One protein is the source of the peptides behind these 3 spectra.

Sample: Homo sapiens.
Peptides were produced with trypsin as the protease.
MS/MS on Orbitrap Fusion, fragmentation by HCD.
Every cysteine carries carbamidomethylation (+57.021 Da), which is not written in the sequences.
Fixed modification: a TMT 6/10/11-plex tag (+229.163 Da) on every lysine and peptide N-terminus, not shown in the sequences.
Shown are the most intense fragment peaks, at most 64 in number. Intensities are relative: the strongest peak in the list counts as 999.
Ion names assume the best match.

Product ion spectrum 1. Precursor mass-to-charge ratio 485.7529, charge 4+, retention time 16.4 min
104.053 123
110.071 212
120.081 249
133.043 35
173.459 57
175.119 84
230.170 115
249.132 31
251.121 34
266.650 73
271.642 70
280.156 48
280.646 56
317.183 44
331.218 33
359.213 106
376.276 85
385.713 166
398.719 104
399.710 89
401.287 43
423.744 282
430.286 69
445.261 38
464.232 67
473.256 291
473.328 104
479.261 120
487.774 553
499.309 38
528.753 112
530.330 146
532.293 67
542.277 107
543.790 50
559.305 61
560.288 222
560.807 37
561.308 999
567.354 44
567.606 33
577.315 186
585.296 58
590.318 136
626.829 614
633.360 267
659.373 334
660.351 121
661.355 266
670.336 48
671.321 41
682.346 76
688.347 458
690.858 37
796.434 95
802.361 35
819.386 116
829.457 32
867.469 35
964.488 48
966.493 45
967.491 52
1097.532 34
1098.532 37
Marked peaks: 376.276 -> y1 | 633.360 -> y3 | 317.183 -> y3++ | 423.744 -> y5++ | 487.774 -> y6++ | 561.308 -> y7++ | 626.829 -> y8++ | 690.858 -> y9++ | 359.213 -> b1 | 473.256 -> b2 | 560.288 -> b3 | 688.347 -> b4 | 819.386 -> b5 | 829.457 -> y5-NH3 | 479.261 -> y6-NH3++ | 682.346 -> y9-NH3++ | 542.277 -> b3-H2O | 670.336 -> b4-H2O | 671.321 -> b4-NH3 | 802.361 -> b5-NH3 | 331.218 -> a1 | 445.261 -> a2 | 532.293 -> a3 | 660.351 -> a4 | 104.053 -> Imm-M | 120.081 -> Imm-F | 133.043 -> Imm-C(cam) | 230.170 -> whole tag
Best hit: ENSQMFQGRPCK
Certainty: very strong

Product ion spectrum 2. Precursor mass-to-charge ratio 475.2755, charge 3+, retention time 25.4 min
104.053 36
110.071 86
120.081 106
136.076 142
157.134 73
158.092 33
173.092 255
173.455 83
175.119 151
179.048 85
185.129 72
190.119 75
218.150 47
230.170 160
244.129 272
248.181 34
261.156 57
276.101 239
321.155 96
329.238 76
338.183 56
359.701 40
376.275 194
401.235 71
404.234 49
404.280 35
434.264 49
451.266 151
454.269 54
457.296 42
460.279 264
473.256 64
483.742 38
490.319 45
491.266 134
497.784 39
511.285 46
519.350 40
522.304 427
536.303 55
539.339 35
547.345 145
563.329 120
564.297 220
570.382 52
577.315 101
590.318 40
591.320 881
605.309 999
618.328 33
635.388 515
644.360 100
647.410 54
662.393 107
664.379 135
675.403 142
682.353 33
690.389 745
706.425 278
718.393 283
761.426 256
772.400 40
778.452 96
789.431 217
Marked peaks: 175.119 -> y1 | 338.183 -> y2 | 451.266 -> y3 | 522.304 -> y4 | 635.388 -> y5 | 706.425 -> y6 | 404.234 -> b2 | 491.266 -> b3 | 605.309 -> b4 | 718.393 -> b5 | 789.431 -> b6 | 158.092 -> y1-NH3 | 321.155 -> y2-NH3 | 473.256 -> b3-H2O | 772.400 -> b6-NH3 | 577.315 -> a4 | 136.076 -> Imm-Y | 230.170 -> whole tag
Best hit: SSSNLALALYR
Certainty: very strong

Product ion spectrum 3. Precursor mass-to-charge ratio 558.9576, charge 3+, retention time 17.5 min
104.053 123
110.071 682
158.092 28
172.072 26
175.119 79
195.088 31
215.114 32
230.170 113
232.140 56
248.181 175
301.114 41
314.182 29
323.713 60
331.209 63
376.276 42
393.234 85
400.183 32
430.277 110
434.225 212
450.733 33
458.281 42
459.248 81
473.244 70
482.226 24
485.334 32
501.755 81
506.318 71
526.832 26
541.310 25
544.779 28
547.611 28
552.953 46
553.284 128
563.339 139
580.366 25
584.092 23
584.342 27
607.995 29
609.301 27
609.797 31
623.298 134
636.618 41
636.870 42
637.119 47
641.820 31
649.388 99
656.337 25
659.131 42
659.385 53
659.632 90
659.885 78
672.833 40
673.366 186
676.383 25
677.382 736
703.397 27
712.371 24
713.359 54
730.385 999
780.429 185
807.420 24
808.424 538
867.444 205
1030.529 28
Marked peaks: 175.119 -> y1 | 232.140 -> y2 | 331.209 -> y3 | 430.277 -> y4 | 673.366 -> y6 | 730.385 -> y7 | 867.444 -> y8 | 434.225 -> y8++ | 641.820 -> y12++ | 393.234 -> b1 | 506.318 -> b2 | 563.339 -> b3 | 677.382 -> b4 | 808.424 -> b5 | 473.244 -> b6++ | 501.755 -> b7++ | 623.298 -> b9++ | 672.833 -> b10++ | 158.092 -> y1-NH3 | 215.114 -> y2-NH3 | 314.182 -> y3-NH3 | 541.310 -> y5-H2O | 656.337 -> y6-NH3 | 712.371 -> y7-H2O | 713.359 -> y7-NH3 | 649.388 -> a4 | 780.429 -> a5 | 552.953 -> prec-H2O+++ | 553.284 -> prec-NH3+++ | 172.072 -> GN internal | 195.088 -> HG internal | 301.114 -> GNE internal | 400.183 -> GNEV internal | 104.053 -> Imm-M | 110.071 -> Imm-H | 230.170 -> whole tag
Best hit: YIGNMHGNEVVGR
Certainty: very strong

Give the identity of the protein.
Carboxypeptidase D (CPD, O75976).

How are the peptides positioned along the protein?
YIGNMHGNEVVGR (559-571), ENSQMFQGRPCK (710-721), SSSNLALALYR (922-932).

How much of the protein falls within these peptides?
They account for 36 of the protein's 1380 residues (3%).